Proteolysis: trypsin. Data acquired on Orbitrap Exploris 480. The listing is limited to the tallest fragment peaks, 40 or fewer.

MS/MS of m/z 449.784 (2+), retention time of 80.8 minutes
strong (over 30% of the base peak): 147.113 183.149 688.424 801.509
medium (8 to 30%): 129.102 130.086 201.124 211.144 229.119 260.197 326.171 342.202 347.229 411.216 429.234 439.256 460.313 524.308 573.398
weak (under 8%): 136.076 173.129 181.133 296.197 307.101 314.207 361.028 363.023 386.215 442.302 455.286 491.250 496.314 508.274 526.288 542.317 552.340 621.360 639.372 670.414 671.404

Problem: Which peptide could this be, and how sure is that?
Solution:
#1 PLDILSIK - 0.99

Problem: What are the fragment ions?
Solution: y1-H2O+ 129.102, y1-NH3+ 130.086, y1+ 147.113, internal-LS-CO 173.129, a2+ 183.149, internal-LS 201.124, b2+ 211.144, internal-LD 229.119, y2+ 260.197, internal-ILS-H2O 296.197, internal-ILS 314.207, b3+ 326.171, internal-LDI 342.202, y3+ 347.229, internal-DILS 429.234, b4+ 439.256, y4-H2O+ 442.302, internal-LDIL 455.286, y4+ 460.313, b5+ 552.340, y5+ 573.398, b6-H2O+ 621.360, b6+ 639.372, y6-H2O+ 670.414, y6-NH3+ 671.404, y6+ 688.424, y7+ 801.509

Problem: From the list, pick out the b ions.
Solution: b2, b3, b4, b5 and b6.

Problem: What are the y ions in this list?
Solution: y1, y2, y3, y4, y5, y6 and y7.

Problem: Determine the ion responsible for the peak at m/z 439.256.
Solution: m/z: 439.256 | Ion: b4+ | Description: the first 4 residues (PLDI), charge 1+

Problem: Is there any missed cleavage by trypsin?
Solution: Zero.